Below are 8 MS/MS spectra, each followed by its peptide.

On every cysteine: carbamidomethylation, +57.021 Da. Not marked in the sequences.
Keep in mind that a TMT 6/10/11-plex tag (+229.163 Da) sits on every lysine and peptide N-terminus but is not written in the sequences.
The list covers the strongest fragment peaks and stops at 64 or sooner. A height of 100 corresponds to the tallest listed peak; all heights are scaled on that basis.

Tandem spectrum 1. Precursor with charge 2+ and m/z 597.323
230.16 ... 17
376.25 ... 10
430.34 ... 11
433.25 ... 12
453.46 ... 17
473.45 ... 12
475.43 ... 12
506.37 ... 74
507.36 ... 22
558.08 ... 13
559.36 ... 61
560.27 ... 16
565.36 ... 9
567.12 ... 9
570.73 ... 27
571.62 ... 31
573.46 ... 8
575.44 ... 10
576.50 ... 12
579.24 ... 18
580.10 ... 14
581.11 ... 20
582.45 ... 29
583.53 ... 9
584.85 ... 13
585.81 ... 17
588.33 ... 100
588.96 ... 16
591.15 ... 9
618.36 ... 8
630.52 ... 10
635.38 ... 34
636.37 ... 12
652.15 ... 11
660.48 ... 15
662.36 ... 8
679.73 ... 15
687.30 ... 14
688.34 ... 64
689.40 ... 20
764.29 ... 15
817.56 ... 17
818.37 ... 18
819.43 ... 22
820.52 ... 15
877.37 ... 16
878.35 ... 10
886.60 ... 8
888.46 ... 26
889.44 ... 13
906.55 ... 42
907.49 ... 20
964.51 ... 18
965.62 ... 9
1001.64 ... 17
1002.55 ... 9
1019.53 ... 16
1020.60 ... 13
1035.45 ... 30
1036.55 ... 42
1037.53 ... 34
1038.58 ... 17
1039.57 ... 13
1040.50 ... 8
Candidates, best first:
#1 SLEEMSLR | very high, 99%
Theoretical neutral mass: 1192.6325 Da; Protein: Unconventional myosin-XVIIIa (MYO18A, Q92614); Position in protein: 35-42; Taxon: Homo sapiens
Peaks accounted for:
230.16 ... 17 "unknown"
376.25 ... 10 "unknown"
430.34 ... 11 "b2"
433.25 ... 12 "unknown"
453.46 ... 17 "unknown"
473.45 ... 12 "unknown"
475.43 ... 12 "unknown"
506.37 ... 74 "y4"
507.36 ... 22 "y4 isotope"
558.08 ... 13 "unknown"
559.36 ... 61 "b3"
560.27 ... 16 "b3 isotope"
565.36 ... 9 "unknown"
567.12 ... 9 "unknown"
570.73 ... 27 "unknown"
571.62 ... 31 "unknown"
573.46 ... 8 "unknown"
575.44 ... 10 "unknown"
576.50 ... 12 "unknown"
579.24 ... 18 "unknown"
580.10 ... 14 "unknown"
581.11 ... 20 "unknown"
582.45 ... 29 "unknown"
583.53 ... 9 "unknown"
584.85 ... 13 "unknown"
585.81 ... 17 "unknown"
588.33 ... 100 "prec-H2O^2"
588.96 ... 16 "unknown"
591.15 ... 9 "unknown"
618.36 ... 8 "y5-NH3"
630.52 ... 10 "unknown"
635.38 ... 34 "y5"
636.37 ... 12 "y5 isotope"
652.15 ... 11 "unknown"
660.48 ... 15 "unknown"
662.36 ... 8 "unknown"
679.73 ... 15 "unknown"
687.30 ... 14 "unknown"
688.34 ... 64 "b4"
689.40 ... 20 "b4 isotope"
764.29 ... 15 "y6"
817.56 ... 17 "unknown"
818.37 ... 18 "unknown"
819.43 ... 22 "b5"
820.52 ... 15 "unknown"
877.37 ... 16 "y7"
878.35 ... 10 "y7 isotope"
886.60 ... 8 "unknown"
888.46 ... 26 "b6-H2O"
889.44 ... 13 "b6-H2O isotope"
906.55 ... 42 "b6"
907.49 ... 20 "b6 isotope"
964.51 ... 18 "unknown"
965.62 ... 9 "unknown"
1001.64 ... 17 "b7-H2O"
1002.55 ... 9 "b7-H2O isotope"
1019.53 ... 16 "b7"
1020.60 ... 13 "b7 isotope"
1035.45 ... 30 "unknown"
1036.55 ... 42 "unknown"
1037.53 ... 34 "unknown"
1038.58 ... 17 "unknown"
1039.57 ... 13 "unknown"
1040.50 ... 8 "unknown"

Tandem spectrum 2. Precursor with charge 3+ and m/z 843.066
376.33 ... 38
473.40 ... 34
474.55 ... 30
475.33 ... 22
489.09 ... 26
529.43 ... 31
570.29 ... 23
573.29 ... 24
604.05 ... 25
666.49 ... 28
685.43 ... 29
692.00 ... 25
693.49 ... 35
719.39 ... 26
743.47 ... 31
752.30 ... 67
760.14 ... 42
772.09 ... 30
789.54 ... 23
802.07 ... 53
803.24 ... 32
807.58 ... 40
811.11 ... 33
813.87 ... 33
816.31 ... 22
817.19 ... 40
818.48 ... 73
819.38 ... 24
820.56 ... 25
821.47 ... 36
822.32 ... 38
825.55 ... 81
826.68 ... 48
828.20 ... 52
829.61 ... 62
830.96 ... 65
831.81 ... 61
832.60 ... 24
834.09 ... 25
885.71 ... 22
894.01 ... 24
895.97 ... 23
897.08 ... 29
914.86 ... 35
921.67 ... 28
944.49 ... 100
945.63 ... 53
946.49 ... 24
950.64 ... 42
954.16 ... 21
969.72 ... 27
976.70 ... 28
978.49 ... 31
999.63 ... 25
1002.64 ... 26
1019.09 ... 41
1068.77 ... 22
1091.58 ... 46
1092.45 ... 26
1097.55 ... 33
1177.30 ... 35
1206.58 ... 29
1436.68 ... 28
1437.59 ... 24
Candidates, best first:
#1 DLDEEIFDDDDFYHQLLR | very high, 99%
Theoretical neutral mass: 2526.1754 Da; Protein: Protein AATF (AATF, Q9NY61); Position in protein: 452-469; Taxon: Homo sapiens
Peaks accounted for:
376.33 ... 38 "unknown"
473.40 ... 34 "unknown"
474.55 ... 30 "unknown"
475.33 ... 22 "unknown"
489.09 ... 26 "y7^2"
529.43 ... 31 "y4"
570.29 ... 23 "unknown"
573.29 ... 24 "b3"
604.05 ... 25 "y9^2 or b8^2"
666.49 ... 28 "y5"
685.43 ... 29 "unknown"
692.00 ... 25 "unknown"
693.49 ... 35 "unknown"
719.39 ... 26 "unknown"
743.47 ... 31 "unknown"
752.30 ... 67 "unknown"
760.14 ... 42 "unknown"
772.09 ... 30 "unknown"
789.54 ... 23 "unknown"
802.07 ... 53 "unknown"
803.24 ... 32 "unknown"
807.58 ... 40 "unknown"
811.11 ... 33 "unknown"
813.87 ... 33 "unknown"
816.31 ... 22 "unknown"
817.19 ... 40 "unknown"
818.48 ... 73 "unknown"
819.38 ... 24 "unknown"
820.56 ... 25 "unknown"
821.47 ... 36 "unknown"
822.32 ... 38 "unknown"
825.55 ... 81 "unknown"
826.68 ... 48 "unknown"
828.20 ... 52 "unknown"
829.61 ... 62 "y6"
830.96 ... 65 "unknown"
831.81 ... 61 "unknown"
832.60 ... 24 "unknown"
834.09 ... 25 "unknown"
885.71 ... 22 "unknown"
894.01 ... 24 "unknown"
895.97 ... 23 "unknown"
897.08 ... 29 "unknown"
914.86 ... 35 "unknown"
921.67 ... 28 "unknown"
944.49 ... 100 "b6"
945.63 ... 53 "b6 isotope"
946.49 ... 24 "unknown"
950.64 ... 42 "unknown"
954.16 ... 21 "unknown"
969.72 ... 27 "unknown"
976.70 ... 28 "y7"
978.49 ... 31 "unknown"
999.63 ... 25 "unknown"
1002.64 ... 26 "unknown"
1019.09 ... 41 "unknown"
1068.77 ... 22 "unknown"
1091.58 ... 46 "y8 or b7"
1092.45 ... 26 "unknown"
1097.55 ... 33 "unknown"
1177.30 ... 35 "b17^2"
1206.58 ... 29 "y9 or b8"
1436.68 ... 28 "y11 or b10"
1437.59 ... 24 "unknown"

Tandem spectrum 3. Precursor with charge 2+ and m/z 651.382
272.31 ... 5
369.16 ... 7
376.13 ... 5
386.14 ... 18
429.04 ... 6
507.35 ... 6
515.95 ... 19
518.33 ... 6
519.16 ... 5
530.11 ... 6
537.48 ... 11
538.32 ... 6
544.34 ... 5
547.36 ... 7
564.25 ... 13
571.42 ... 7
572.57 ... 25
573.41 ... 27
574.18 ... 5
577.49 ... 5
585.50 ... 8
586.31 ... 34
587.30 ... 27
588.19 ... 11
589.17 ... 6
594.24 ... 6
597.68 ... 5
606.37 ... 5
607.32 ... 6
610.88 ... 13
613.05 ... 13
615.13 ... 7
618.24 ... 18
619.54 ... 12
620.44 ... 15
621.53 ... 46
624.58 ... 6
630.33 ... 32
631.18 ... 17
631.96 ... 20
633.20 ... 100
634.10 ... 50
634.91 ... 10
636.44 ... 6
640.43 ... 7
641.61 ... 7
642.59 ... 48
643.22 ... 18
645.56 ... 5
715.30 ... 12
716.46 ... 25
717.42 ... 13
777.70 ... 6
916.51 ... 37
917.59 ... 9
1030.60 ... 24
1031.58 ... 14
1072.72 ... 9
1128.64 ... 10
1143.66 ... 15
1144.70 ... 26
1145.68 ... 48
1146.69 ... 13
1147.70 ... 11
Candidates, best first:
#1 KEAENPR | high, 95%
Theoretical neutral mass: 1300.7505 Da; Protein: Splicing factor 3A subunit 1 (SF3A1, Q15459); Position in protein: 231-237; Taxon: Homo sapiens
Peaks accounted for:
272.31 ... 5 "unknown"
369.16 ... 7 "y3-NH3"
376.13 ... 5 "unknown"
386.14 ... 18 "y3"
429.04 ... 6 "unknown"
507.35 ... 6 "unknown"
515.95 ... 19 "b5^2"
518.33 ... 6 "unknown"
519.16 ... 5 "unknown"
530.11 ... 6 "unknown"
537.48 ... 11 "unknown"
538.32 ... 6 "unknown"
544.34 ... 5 "unknown"
547.36 ... 7 "unknown"
564.25 ... 13 "unknown"
571.42 ... 7 "unknown"
572.57 ... 25 "unknown"
573.41 ... 27 "unknown"
574.18 ... 5 "unknown"
577.49 ... 5 "unknown"
585.50 ... 8 "unknown"
586.31 ... 34 "y5"
587.30 ... 27 "unknown"
588.19 ... 11 "unknown"
589.17 ... 6 "unknown"
594.24 ... 6 "unknown"
597.68 ... 5 "unknown"
606.37 ... 5 "unknown"
607.32 ... 6 "unknown"
610.88 ... 13 "unknown"
613.05 ... 13 "unknown"
615.13 ... 7 "unknown"
618.24 ... 18 "unknown"
619.54 ... 12 "unknown"
620.44 ... 15 "unknown"
621.53 ... 46 "unknown"
624.58 ... 6 "unknown"
630.33 ... 32 "unknown"
631.18 ... 17 "unknown"
631.96 ... 20 "unknown"
633.20 ... 100 "unknown"
634.10 ... 50 "unknown"
634.91 ... 10 "unknown"
636.44 ... 6 "unknown"
640.43 ... 7 "unknown"
641.61 ... 7 "unknown"
642.59 ... 48 "prec-H2O^2"
643.22 ... 18 "unknown"
645.56 ... 5 "unknown"
715.30 ... 12 "y6"
716.46 ... 25 "b2"
717.42 ... 13 "b2 isotope"
777.70 ... 6 "unknown"
916.51 ... 37 "b4"
917.59 ... 9 "b4 isotope"
1030.60 ... 24 "b5"
1031.58 ... 14 "b5 isotope"
1072.72 ... 9 "unknown"
1128.64 ... 10 "unknown"
1143.66 ... 15 "unknown"
1144.70 ... 26 "unknown"
1145.68 ... 48 "unknown"
1146.69 ... 13 "unknown"
1147.70 ... 11 "unknown"

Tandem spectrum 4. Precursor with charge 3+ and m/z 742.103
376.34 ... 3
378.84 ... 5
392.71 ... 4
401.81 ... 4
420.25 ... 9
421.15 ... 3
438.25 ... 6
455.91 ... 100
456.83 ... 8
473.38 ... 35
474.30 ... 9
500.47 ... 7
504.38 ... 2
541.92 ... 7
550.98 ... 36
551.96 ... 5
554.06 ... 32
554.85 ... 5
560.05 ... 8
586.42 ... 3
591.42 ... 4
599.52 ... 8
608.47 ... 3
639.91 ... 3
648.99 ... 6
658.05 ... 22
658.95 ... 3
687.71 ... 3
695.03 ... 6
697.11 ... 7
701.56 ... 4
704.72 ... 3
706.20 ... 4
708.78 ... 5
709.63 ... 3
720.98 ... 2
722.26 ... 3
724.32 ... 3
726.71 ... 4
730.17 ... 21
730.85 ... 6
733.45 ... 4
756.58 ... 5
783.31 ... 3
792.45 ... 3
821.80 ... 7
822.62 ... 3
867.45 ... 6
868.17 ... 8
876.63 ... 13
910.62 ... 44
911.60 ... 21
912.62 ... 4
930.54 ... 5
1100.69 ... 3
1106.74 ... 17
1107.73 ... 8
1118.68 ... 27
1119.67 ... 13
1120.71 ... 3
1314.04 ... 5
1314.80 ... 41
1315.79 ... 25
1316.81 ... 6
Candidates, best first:
#1 AVTTVTQSTPVPGPSVPK | very high, 99%
Theoretical neutral mass: 2223.2880 Da; Protein: Isoform 4 of Host cell factor 1 (HCFC1, P51610-4); Position in protein: 1483-1500; Taxon: Homo sapiens
Peaks accounted for:
376.34 ... 3 "y1"
378.84 ... 5 "unknown"
392.71 ... 4 "unknown"
401.81 ... 4 "unknown"
420.25 ... 9 "unknown"
421.15 ... 3 "unknown"
438.25 ... 6 "unknown"
455.91 ... 100 "y7^2"
456.83 ... 8 "unknown"
473.38 ... 35 "y2"
474.30 ... 9 "y2 isotope"
500.47 ... 7 "unknown"
504.38 ... 2 "unknown"
541.92 ... 7 "unknown"
550.98 ... 36 "b9-H2O^2"
551.96 ... 5 "unknown"
554.06 ... 32 "y9^2"
554.85 ... 5 "unknown"
560.05 ... 8 "b9^2"
586.42 ... 3 "unknown"
591.42 ... 4 "unknown"
599.52 ... 8 "unknown"
608.47 ... 3 "b10^2"
639.91 ... 3 "unknown"
648.99 ... 6 "unknown"
658.05 ... 22 "b11^2"
658.95 ... 3 "unknown"
687.71 ... 3 "unknown"
695.03 ... 6 "unknown"
697.11 ... 7 "unknown"
701.56 ... 4 "b5"
704.72 ... 3 "unknown"
706.20 ... 4 "unknown"
708.78 ... 5 "unknown"
709.63 ... 3 "unknown"
720.98 ... 2 "unknown"
722.26 ... 3 "unknown"
724.32 ... 3 "unknown"
726.71 ... 4 "unknown"
730.17 ... 21 "unknown"
730.85 ... 6 "unknown"
733.45 ... 4 "unknown"
756.58 ... 5 "y5"
783.31 ... 3 "unknown"
792.45 ... 3 "unknown"
821.80 ... 7 "unknown"
822.62 ... 3 "unknown"
867.45 ... 6 "unknown"
868.17 ... 8 "unknown"
876.63 ... 13 "b16^2"
910.62 ... 44 "y7"
911.60 ... 21 "y7 isotope"
912.62 ... 4 "unknown"
930.54 ... 5 "b7"
1100.69 ... 3 "b9-H2O"
1106.74 ... 17 "y9"
1107.73 ... 8 "y9 isotope"
1118.68 ... 27 "b9"
1119.67 ... 13 "b9 isotope"
1120.71 ... 3 "unknown"
1314.04 ... 5 "unknown"
1314.80 ... 41 "b11"
1315.79 ... 25 "b11 isotope"
1316.81 ... 6 "unknown"

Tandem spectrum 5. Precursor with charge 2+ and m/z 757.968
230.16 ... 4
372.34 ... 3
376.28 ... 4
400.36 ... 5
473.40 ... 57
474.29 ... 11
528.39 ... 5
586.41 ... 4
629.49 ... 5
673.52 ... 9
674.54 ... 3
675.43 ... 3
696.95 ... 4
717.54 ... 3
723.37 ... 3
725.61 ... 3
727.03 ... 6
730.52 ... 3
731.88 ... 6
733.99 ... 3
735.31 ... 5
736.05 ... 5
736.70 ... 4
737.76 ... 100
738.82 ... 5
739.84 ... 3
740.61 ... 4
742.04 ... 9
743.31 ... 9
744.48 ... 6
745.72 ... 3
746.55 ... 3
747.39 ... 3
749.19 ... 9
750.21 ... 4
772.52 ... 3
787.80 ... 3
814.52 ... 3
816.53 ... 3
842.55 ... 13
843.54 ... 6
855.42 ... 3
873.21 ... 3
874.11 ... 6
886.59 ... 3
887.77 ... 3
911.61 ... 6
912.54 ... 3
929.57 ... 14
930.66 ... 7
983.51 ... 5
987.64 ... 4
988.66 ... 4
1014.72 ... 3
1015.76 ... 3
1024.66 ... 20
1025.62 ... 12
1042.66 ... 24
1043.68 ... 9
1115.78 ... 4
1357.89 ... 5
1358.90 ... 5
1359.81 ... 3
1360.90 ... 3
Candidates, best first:
#1 GLQTNVSIPK | very high, 99%
Theoretical neutral mass: 1513.9234 Da; Protein: Bridge-like lipid transfer protein family member 1 (BLTP1, Q2LD37); Position in protein: 1719-1728; Taxon: Homo sapiens
Peaks accounted for:
230.16 ... 4 "unknown"
372.34 ... 3 "a2"
376.28 ... 4 "y1"
400.36 ... 5 "b2"
473.40 ... 57 "y2"
474.29 ... 11 "y2 isotope"
528.39 ... 5 "b3"
586.41 ... 4 "y3"
629.49 ... 5 "b4"
673.52 ... 9 "y4"
674.54 ... 3 "y4 isotope"
675.43 ... 3 "unknown"
696.95 ... 4 "unknown"
717.54 ... 3 "unknown"
723.37 ... 3 "unknown"
725.61 ... 3 "b5-H2O"
727.03 ... 6 "unknown"
730.52 ... 3 "unknown"
731.88 ... 6 "unknown"
733.99 ... 3 "unknown"
735.31 ... 5 "unknown"
736.05 ... 5 "unknown"
736.70 ... 4 "unknown"
737.76 ... 100 "unknown"
738.82 ... 5 "unknown"
739.84 ... 3 "unknown"
740.61 ... 4 "unknown"
742.04 ... 9 "unknown"
743.31 ... 9 "b5"
744.48 ... 6 "unknown"
745.72 ... 3 "unknown"
746.55 ... 3 "unknown"
747.39 ... 3 "unknown"
749.19 ... 9 "prec-H2O^2"
750.21 ... 4 "unknown"
772.52 ... 3 "y5"
787.80 ... 3 "unknown"
814.52 ... 3 "a6"
816.53 ... 3 "unknown"
842.55 ... 13 "b6"
843.54 ... 6 "b6 isotope"
855.42 ... 3 "unknown"
873.21 ... 3 "unknown"
874.11 ... 6 "unknown"
886.59 ... 3 "y6"
887.77 ... 3 "unknown"
911.61 ... 6 "b7-H2O"
912.54 ... 3 "unknown"
929.57 ... 14 "b7"
930.66 ... 7 "b7 isotope"
983.51 ... 5 "unknown"
987.64 ... 4 "y7"
988.66 ... 4 "unknown"
1014.72 ... 3 "unknown"
1015.76 ... 3 "unknown"
1024.66 ... 20 "b8-H2O"
1025.62 ... 12 "unknown"
1042.66 ... 24 "b8"
1043.68 ... 9 "b8 isotope"
1115.78 ... 4 "y8"
1357.89 ... 5 "unknown"
1358.90 ... 5 "unknown"
1359.81 ... 3 "unknown"
1360.90 ... 3 "unknown"

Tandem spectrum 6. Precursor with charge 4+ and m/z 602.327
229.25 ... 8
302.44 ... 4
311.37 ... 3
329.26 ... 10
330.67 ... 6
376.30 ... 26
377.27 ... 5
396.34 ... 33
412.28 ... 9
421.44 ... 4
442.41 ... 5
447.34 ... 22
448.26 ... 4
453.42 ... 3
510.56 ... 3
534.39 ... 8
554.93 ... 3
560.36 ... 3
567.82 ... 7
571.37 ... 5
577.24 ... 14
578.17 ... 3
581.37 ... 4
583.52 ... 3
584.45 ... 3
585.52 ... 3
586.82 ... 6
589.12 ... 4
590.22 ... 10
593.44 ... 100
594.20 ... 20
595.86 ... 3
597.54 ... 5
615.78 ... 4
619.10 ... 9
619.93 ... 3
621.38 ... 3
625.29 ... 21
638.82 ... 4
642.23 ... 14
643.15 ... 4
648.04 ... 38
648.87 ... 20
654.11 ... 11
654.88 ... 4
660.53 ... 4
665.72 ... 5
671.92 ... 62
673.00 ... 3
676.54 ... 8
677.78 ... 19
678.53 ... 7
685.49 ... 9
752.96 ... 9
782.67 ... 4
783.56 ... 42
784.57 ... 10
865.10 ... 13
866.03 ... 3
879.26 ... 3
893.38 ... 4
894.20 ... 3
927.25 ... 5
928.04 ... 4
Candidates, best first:
#1 FIHQQPQSSSPVYGSSAK | very high, 99%
Theoretical neutral mass: 2405.2745 Da; Protein: Paxillin (PXN, P49023); Position in protein: 76-93; Taxon: Homo sapiens
Peaks accounted for:
229.25 ... 8 "unknown"
302.44 ... 4 "unknown"
311.37 ... 3 "unknown"
329.26 ... 10 "unknown"
330.67 ... 6 "unknown"
376.30 ... 26 "y1"
377.27 ... 5 "unknown"
396.34 ... 33 "unknown"
412.28 ... 9 "unknown"
421.44 ... 4 "unknown"
442.41 ... 5 "unknown"
447.34 ... 22 "y2"
448.26 ... 4 "y2 isotope"
453.42 ... 3 "unknown"
510.56 ... 3 "unknown"
534.39 ... 8 "y3"
554.93 ... 3 "unknown"
560.36 ... 3 "unknown"
567.82 ... 7 "unknown"
571.37 ... 5 "unknown"
577.24 ... 14 "unknown"
578.17 ... 3 "unknown"
581.37 ... 4 "unknown"
583.52 ... 3 "unknown"
584.45 ... 3 "unknown"
585.52 ... 3 "unknown"
586.82 ... 6 "unknown"
589.12 ... 4 "unknown"
590.22 ... 10 "unknown"
593.44 ... 100 "unknown"
594.20 ... 20 "unknown"
595.86 ... 3 "unknown"
597.54 ... 5 "unknown"
615.78 ... 4 "unknown"
619.10 ... 9 "unknown"
619.93 ... 3 "unknown"
621.38 ... 3 "y4"
625.29 ... 21 "unknown"
638.82 ... 4 "unknown"
642.23 ... 14 "b9^2"
643.15 ... 4 "unknown"
648.04 ... 38 "unknown"
648.87 ... 20 "unknown"
654.11 ... 11 "unknown"
654.88 ... 4 "unknown"
660.53 ... 4 "unknown"
665.72 ... 5 "unknown"
671.92 ... 62 "unknown"
673.00 ... 3 "unknown"
676.54 ... 8 "unknown"
677.78 ... 19 "unknown"
678.53 ... 7 "y5"
685.49 ... 9 "b10^2"
752.96 ... 9 "unknown"
782.67 ... 4 "unknown"
783.56 ... 42 "b12^2"
784.57 ... 10 "unknown"
865.10 ... 13 "b13^2"
866.03 ... 3 "unknown"
879.26 ... 3 "unknown"
893.38 ... 4 "unknown"
894.20 ... 3 "unknown"
927.25 ... 5 "unknown"
928.04 ... 4 "unknown"

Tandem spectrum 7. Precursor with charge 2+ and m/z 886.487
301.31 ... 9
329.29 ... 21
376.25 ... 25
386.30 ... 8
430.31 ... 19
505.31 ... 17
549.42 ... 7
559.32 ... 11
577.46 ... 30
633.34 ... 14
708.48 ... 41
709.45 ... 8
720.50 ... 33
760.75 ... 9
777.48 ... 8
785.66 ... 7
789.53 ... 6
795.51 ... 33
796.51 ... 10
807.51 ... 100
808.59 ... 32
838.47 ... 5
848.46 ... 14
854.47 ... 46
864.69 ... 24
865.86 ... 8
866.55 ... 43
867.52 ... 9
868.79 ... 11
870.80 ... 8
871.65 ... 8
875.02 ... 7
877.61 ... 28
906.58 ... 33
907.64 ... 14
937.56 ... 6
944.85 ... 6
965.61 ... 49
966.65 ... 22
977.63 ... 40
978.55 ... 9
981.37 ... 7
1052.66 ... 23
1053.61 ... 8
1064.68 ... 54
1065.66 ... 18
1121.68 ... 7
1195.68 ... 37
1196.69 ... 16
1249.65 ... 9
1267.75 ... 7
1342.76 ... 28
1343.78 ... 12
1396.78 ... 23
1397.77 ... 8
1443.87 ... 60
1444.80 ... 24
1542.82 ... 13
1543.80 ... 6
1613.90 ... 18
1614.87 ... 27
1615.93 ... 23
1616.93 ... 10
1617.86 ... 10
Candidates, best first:
#1 VTFMSAVSSQEK | very high, 99%
Theoretical neutral mass: 1770.9592 Da; Protein: Leucyl-cystinyl aminopeptidase (LNPEP, Q9UIQ6); Position in protein: 219-230; Taxon: Homo sapiens
Peaks accounted for:
301.31 ... 9 "a1"
329.29 ... 21 "b1"
376.25 ... 25 "y1"
386.30 ... 8 "unknown"
430.31 ... 19 "b2"
505.31 ... 17 "y2"
549.42 ... 7 "a3"
559.32 ... 11 "b3-H2O"
577.46 ... 30 "b3"
633.34 ... 14 "y3"
708.48 ... 41 "b4"
709.45 ... 8 "b4 isotope"
720.50 ... 33 "y4"
760.75 ... 9 "unknown"
777.48 ... 8 "b5-H2O"
785.66 ... 7 "unknown"
789.53 ... 6 "y5-H2O"
795.51 ... 33 "b5"
796.51 ... 10 "b5 isotope"
807.51 ... 100 "y5"
808.59 ... 32 "y5 isotope"
838.47 ... 5 "a6"
848.46 ... 14 "b6-H2O"
854.47 ... 46 "unknown"
864.69 ... 24 "unknown"
865.86 ... 8 "unknown"
866.55 ... 43 "b6"
867.52 ... 9 "b6 isotope"
868.79 ... 11 "unknown"
870.80 ... 8 "unknown"
871.65 ... 8 "unknown"
875.02 ... 7 "unknown"
877.61 ... 28 "prec-H2O^2"
906.58 ... 33 "y6"
907.64 ... 14 "y6 isotope"
937.56 ... 6 "a7"
944.85 ... 6 "unknown"
965.61 ... 49 "b7"
966.65 ... 22 "b7 isotope"
977.63 ... 40 "y7"
978.55 ... 9 "y7 isotope"
981.37 ... 7 "unknown"
1052.66 ... 23 "b8"
1053.61 ... 8 "b8 isotope"
1064.68 ... 54 "y8"
1065.66 ... 18 "y8 isotope"
1121.68 ... 7 "b9-H2O"
1195.68 ... 37 "y9"
1196.69 ... 16 "y9 isotope"
1249.65 ... 9 "b10-H2O"
1267.75 ... 7 "b10"
1342.76 ... 28 "y10"
1343.78 ... 12 "y10 isotope"
1396.78 ... 23 "b11"
1397.77 ... 8 "b11 isotope"
1443.87 ... 60 "y11"
1444.80 ... 24 "y11 isotope"
1542.82 ... 13 "unknown"
1543.80 ... 6 "unknown"
1613.90 ... 18 "unknown"
1614.87 ... 27 "unknown"
1615.93 ... 23 "unknown"
1616.93 ... 10 "unknown"
1617.86 ... 10 "unknown"

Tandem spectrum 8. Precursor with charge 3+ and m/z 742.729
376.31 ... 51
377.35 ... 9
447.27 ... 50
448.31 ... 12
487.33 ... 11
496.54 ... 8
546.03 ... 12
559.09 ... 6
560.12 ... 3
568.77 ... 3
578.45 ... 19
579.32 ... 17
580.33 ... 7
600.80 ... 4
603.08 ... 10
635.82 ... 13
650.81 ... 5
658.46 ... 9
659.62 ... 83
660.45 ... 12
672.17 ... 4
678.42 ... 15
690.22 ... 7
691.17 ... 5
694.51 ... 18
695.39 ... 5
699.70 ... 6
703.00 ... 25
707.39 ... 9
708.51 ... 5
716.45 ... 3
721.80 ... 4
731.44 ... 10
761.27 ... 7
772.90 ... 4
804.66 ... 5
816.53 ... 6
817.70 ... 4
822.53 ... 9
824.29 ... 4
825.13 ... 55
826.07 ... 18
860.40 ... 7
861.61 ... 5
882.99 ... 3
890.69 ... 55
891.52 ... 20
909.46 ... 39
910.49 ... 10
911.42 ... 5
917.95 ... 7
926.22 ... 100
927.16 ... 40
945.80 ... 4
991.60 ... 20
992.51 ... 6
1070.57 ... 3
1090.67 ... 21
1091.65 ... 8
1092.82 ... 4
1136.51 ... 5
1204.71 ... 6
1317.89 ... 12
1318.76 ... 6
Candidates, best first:
#1 YSVDPSIVNISDEMAK | very high, 99%
Theoretical neutral mass: 2225.1655 Da
Peaks accounted for:
376.31 ... 51 "y1"
377.35 ... 9 "y1 isotope"
447.27 ... 50 "y2"
448.31 ... 12 "y2 isotope"
487.33 ... 11 "unknown"
496.54 ... 8 "unknown"
546.03 ... 12 "b8^2"
559.09 ... 6 "unknown"
560.12 ... 3 "unknown"
568.77 ... 3 "y8^2"
578.45 ... 19 "y3"
579.32 ... 17 "unknown"
580.33 ... 7 "unknown"
600.80 ... 4 "unknown"
603.08 ... 10 "b9^2"
635.82 ... 13 "unknown"
650.81 ... 5 "unknown"
658.46 ... 9 "unknown"
659.62 ... 83 "b10^2"
660.45 ... 12 "unknown"
672.17 ... 4 "unknown"
678.42 ... 15 "unknown"
690.22 ... 7 "unknown"
691.17 ... 5 "unknown"
694.51 ... 18 "b4"
695.39 ... 5 "b4 isotope"
699.70 ... 6 "unknown"
703.00 ... 25 "b11^2"
707.39 ... 9 "y4"
708.51 ... 5 "y4 isotope"
716.45 ... 3 "unknown"
721.80 ... 4 "unknown"
731.44 ... 10 "unknown"
761.27 ... 7 "unknown"
772.90 ... 4 "unknown"
804.66 ... 5 "unknown"
816.53 ... 6 "unknown"
817.70 ... 4 "unknown"
822.53 ... 9 "y5"
824.29 ... 4 "unknown"
825.13 ... 55 "unknown"
826.07 ... 18 "unknown"
860.40 ... 7 "unknown"
861.61 ... 5 "unknown"
882.99 ... 3 "unknown"
890.69 ... 55 "b14^2"
891.52 ... 20 "unknown"
909.46 ... 39 "y6"
910.49 ... 10 "y6 isotope"
911.42 ... 5 "unknown"
917.95 ... 7 "unknown"
926.22 ... 100 "b15^2"
927.16 ... 40 "unknown"
945.80 ... 4 "unknown"
991.60 ... 20 "b7"
992.51 ... 6 "b7 isotope"
1070.57 ... 3 "unknown"
1090.67 ... 21 "b8"
1091.65 ... 8 "b8 isotope"
1092.82 ... 4 "unknown"
1136.51 ... 5 "y8"
1204.71 ... 6 "b9"
1317.89 ... 12 "b10"
1318.76 ... 6 "b10 isotope"

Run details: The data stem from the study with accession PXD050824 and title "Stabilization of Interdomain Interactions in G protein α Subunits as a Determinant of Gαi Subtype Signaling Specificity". The origin of the sample is Homo sapiens. Digested with trypsin. MS instrument: Orbitrap Fusion | fragmentation: CID. The fragment scans are low resolution (about ±0.5 m/z).